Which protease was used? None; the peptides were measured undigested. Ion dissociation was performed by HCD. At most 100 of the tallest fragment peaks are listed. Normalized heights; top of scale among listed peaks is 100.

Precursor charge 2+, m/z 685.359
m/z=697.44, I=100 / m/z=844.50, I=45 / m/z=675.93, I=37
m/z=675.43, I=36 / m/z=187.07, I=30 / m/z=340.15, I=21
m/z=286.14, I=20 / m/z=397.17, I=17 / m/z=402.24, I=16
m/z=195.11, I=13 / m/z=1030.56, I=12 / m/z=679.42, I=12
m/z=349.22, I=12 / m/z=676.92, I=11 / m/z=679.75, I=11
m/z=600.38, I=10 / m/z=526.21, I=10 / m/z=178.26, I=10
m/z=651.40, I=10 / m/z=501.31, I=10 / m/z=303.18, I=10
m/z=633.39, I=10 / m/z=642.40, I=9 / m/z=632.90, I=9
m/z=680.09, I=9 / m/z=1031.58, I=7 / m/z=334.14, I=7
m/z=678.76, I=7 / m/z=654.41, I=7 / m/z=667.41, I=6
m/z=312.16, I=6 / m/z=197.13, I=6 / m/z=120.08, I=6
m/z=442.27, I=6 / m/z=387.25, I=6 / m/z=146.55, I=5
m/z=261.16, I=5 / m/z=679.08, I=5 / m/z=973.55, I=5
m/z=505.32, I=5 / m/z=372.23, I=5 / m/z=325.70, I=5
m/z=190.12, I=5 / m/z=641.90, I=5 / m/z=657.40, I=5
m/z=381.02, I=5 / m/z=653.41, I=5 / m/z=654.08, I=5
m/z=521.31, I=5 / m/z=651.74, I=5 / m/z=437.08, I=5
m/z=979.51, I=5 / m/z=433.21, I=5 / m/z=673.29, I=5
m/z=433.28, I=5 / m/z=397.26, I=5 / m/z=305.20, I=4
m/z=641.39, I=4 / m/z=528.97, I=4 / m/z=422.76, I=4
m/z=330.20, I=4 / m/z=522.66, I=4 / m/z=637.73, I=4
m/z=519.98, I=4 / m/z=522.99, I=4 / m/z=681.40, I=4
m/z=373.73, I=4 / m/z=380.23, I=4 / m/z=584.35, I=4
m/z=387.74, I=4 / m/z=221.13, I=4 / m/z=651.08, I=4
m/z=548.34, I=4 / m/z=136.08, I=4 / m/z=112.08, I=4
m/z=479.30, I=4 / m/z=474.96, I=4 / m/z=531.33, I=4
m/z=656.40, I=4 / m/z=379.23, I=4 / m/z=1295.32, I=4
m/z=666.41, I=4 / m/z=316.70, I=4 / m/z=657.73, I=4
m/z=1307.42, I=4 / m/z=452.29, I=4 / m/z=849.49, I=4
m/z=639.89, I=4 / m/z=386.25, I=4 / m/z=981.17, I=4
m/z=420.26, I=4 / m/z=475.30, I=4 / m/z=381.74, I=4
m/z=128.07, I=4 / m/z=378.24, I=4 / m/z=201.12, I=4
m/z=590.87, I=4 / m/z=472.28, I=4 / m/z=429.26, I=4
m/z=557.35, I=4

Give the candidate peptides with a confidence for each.
[Gln->pyro-Glu]-QEVGEFPVVVQR, near certain

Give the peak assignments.
| m/z | ion |
|---|---|
| 120.08 | immonium F |
| 286.14 | int EVG |
| 303.18 | y(2) |
| 312.16 | a(3) |
| 334.14 | int GEF |
| 340.15 | b(3) |
| 349.22 | y(6)++ |
| 397.17 | b(4) |
| 402.24 | y(3) |
| 422.76 | y(7)++ |
| 433.21 | int VGEF |
| 501.31 | y(4) |
| 526.21 | b(5) |
| 600.38 | y(5) |
| 673.29 | b(6) |
| 697.44 | y(6) |
| 844.50 | y(7) |
| 973.55 | y(8) |
| 1030.56 | y(9) |

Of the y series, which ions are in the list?
y2, y3, y4, y5, y6, y7, y8 and y9.

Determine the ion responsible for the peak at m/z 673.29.
Identity of m/z 673.29: b(6) - the first 6 residues (QEVGEF), charge 1+.